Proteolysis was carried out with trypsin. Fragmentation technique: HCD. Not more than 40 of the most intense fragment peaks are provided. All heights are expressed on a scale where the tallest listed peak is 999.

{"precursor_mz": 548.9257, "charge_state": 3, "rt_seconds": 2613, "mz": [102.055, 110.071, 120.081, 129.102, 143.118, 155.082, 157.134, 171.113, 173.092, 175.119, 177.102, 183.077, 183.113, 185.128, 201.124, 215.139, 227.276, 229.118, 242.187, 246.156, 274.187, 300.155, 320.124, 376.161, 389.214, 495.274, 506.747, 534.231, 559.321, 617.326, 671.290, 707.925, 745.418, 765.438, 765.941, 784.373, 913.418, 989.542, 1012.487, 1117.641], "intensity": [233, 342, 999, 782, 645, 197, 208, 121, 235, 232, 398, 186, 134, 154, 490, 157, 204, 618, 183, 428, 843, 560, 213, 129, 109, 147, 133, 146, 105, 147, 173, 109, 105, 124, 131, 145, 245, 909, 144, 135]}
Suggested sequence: EAGFDLVELHSAHGY
Estimated probability: 0.90
Chemical formula: C74H105N19O24 | Mass error: -1.6 ppm | Share of listed intensity explained: 28% | Bonds covered: 6 of 14 | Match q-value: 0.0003 | Measured neutral mass: 1643.755 Da | Order not fixed by the main ion series: E1-L6, S11-A12, H13-Y15
Annotated peaks: 376.161 y3, 534.231 y5, 671.290 y6, 784.373 y7, 913.418 y8, 1012.487 y9, 506.747 y9 2+, 183.077 b2-H2O, 102.055 a1, 173.092 a2, 320.124 internal GFD, 110.071 H immonium, 120.081 F immonium